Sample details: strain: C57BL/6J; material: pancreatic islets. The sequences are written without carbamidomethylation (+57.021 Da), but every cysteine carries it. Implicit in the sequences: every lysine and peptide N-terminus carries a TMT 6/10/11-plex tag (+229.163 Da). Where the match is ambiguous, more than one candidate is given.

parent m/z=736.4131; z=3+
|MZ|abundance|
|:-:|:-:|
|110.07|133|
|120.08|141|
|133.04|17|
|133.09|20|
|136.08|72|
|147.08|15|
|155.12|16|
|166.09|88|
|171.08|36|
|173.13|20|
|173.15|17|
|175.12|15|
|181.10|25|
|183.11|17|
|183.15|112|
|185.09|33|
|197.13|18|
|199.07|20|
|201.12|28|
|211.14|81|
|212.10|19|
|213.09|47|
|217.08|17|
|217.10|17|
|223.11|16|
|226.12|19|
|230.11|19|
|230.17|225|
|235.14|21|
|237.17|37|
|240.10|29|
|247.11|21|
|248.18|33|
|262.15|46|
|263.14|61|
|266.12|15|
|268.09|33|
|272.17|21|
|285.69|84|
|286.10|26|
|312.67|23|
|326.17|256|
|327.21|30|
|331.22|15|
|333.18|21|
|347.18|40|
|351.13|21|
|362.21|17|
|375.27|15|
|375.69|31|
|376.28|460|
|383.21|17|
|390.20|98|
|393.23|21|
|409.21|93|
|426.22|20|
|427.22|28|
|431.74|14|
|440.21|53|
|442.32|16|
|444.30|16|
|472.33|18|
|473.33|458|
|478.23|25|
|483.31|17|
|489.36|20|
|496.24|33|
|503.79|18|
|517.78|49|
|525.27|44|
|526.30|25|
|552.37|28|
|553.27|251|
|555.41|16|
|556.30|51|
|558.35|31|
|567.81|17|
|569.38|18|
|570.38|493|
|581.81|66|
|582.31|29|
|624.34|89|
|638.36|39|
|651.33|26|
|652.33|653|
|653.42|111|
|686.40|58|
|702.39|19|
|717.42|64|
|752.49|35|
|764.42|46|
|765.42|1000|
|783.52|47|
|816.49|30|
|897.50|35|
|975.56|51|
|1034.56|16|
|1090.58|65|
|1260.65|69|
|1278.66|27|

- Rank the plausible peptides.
  CYVIPLN[+0.9840]TSIVM[+15.9949]PPK (prob. 0.99)

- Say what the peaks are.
  376.28 [y1] | 473.33 [y2] | 237.17 [y2++] | 570.38 [y3] | 285.69 [y3++] | 717.42 [y4] | 816.49 [y5] | 390.20 [b1] | 553.27 [b2] | 652.33 [b3] | 765.42 [b4] | 975.56 [b6] | 1090.58 [b7] | 1278.66 [b9] | 552.37 [y3-H2O] | 653.42 [y4-CH4SO] | 752.49 [y5-CH4SO] | 1260.65 [b9-H2O] | 362.21 [a1] | 525.27 [a2] | 624.34 [a3] | 173.13 [SI-CO internal] | 183.11 [SI-H2O internal] | 183.15 [IP-CO internal] | 199.07 [N[+0.9840]T-H2O internal] | 201.12 [SI internal] | 211.14 [IP internal] | 217.08 [N[+0.9840]T internal] | 235.14 [YV-CO internal] | 247.11 [VM[+15.9949] internal] | 263.14 [YV internal] | 326.17 [PLN[+0.9840] internal] | 427.22 [PLN[+0.9840]T internal] | 133.04 [imm C(cam)] | 136.08 [imm Y] | 230.17 [cleaved tag]

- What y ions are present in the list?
  y1, y2, y3, y4 and y5.

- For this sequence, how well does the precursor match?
  The theoretical m/z is 736.4122, which gives an error of +1.2 ppm.

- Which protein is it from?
  Integral membrane protein 2B (Itm2b, O89051), residues 164 to 178.